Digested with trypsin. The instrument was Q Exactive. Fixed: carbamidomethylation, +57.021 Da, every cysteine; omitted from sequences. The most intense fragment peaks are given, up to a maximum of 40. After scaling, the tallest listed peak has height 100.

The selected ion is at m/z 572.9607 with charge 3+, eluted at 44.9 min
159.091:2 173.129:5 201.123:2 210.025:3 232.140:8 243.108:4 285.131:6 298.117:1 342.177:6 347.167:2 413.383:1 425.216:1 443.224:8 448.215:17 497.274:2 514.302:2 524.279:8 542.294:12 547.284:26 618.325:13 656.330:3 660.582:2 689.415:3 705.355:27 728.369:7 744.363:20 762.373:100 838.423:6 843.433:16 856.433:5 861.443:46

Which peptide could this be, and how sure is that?
TVNQVWQVGSAVTDGR
Chance of being right: 99%

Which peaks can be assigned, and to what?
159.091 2 imm. W
173.129 5 a2
201.123 2 b2
210.025 3 n/a
232.140 8 y2
243.108 4 int(NQ)
285.131 6 n/a
298.117 1 n/a
342.177 6 int(VNQ)
347.167 2 y3
413.383 1 n/a
425.216 1 b4-H2O
443.224 8 b4
448.215 17 y4
497.274 2 n/a
514.302 2 n/a
524.279 8 b5-H2O
542.294 12 b5
547.284 26 y5
618.325 13 y6
656.330 3 n/a
660.582 2 n/a
689.415 3 n/a
705.355 27 y7
728.369 7 b6
744.363 20 y8-H2O
762.373 100 y8
838.423 6 b7-H2O
843.433 16 y9-H2O
856.433 5 b7
861.443 46 y9